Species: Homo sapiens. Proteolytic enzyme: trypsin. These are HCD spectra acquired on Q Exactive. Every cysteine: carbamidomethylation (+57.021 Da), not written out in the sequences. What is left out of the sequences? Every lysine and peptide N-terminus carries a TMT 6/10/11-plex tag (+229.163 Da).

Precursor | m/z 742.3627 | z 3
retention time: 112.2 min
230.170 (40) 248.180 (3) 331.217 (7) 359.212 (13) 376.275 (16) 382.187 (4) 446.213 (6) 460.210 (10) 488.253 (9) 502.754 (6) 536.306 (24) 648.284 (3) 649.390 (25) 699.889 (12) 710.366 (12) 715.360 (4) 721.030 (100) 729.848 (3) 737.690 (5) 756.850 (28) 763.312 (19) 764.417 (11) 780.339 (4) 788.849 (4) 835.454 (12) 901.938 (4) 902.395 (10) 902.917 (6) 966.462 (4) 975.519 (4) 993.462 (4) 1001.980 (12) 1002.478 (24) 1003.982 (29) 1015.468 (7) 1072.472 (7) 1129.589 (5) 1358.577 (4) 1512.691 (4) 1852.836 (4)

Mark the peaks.
721.030 is parent-CH4SO+++; 230.170 is tag ion; 649.390 is y3; 536.306 is y2; 763.312 is b4; 376.275 is y1; 359.212 is b1; 835.454 is y5; 764.417 is y4; 460.210 is b5++; 488.253 is b2; 1015.468 is b6-NH3; 331.217 is a1; 1129.589 is y9-CH4SO; 1512.691 is b12-CH4SO; 788.849 is b12++; 780.339 is b12-NH3++; 648.284 is b3

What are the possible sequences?
#1 EECDRLGPGM[Oxidation]ADICK - secure

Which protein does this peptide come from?
Prosaposin (PSAP, P07602), residues 228 to 242.

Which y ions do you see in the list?
y1, y2, y3, y4 and y5.

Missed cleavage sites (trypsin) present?
The peptide has 1, after R5.

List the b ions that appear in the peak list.
b1, b2, b3, b4, b5 and b12.